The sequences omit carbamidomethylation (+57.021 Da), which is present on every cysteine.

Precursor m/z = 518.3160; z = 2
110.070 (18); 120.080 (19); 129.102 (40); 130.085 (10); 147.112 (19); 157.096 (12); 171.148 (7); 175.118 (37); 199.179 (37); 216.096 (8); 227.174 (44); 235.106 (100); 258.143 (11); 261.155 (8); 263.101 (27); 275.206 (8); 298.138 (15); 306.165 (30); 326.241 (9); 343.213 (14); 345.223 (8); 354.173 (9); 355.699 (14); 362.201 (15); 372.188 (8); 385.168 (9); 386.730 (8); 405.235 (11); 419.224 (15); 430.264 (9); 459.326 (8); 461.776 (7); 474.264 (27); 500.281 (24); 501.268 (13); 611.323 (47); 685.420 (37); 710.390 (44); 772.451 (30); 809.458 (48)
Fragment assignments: {"y(7)": 809.458, "y(5)": 611.323, "y(6)": 710.390, "b(2)": 227.174, "a(2)": 199.179, "y(1)": 175.118, "y(5)^2": 306.165, "y(4)": 474.264, "imm(H)": 110.070, "y(6)^2": 355.699, "y(7)^2": 405.235, "b(3)": 326.241, "y(3)": 345.223, "y(8)^2": 461.776}
Leading candidate: LLVVHEAVR [99%]
Mods: none
Monoisotopic mass: 1034.6237 Da
Precursor error: -6.0 ppm
Backbone bonds with an ion: 7 of 8
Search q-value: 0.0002
Measured neutral mass: 1034.617 Da
Residues the ladder does not order: A7-V8

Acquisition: Protein digestion was performed with trypsin. Instrument = Orbitrap Exploris 480; fragmentation = HCD.